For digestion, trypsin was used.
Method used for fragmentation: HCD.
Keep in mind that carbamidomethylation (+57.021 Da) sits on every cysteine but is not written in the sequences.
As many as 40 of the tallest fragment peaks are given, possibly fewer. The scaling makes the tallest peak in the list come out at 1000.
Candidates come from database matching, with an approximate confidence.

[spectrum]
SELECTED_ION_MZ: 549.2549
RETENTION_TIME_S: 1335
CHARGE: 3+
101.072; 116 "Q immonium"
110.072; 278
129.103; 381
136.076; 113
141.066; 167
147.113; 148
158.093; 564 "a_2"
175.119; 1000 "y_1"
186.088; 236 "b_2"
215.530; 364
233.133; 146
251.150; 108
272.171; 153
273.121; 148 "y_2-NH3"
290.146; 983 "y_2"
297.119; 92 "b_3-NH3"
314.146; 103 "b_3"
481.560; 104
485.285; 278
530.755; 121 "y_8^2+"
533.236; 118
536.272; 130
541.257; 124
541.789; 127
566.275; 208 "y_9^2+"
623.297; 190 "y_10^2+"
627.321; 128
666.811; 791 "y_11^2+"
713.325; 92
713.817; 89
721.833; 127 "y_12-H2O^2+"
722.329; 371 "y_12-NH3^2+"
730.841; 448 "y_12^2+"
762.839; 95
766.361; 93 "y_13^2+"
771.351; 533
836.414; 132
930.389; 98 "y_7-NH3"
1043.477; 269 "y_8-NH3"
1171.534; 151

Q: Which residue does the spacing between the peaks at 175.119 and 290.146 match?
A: That is a gap of 115.027, so it matches aspartate (D) (residue mass 115.027).

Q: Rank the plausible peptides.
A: NAQSNALQEREDDR, 0.99

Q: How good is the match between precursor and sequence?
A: By calculation the m/z is 549.2557, which means an error of -1.4 ppm.

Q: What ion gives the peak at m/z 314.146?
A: That's b_3 at m/z 314.146, in other words the first 3 residues (NAQ), charge 1+.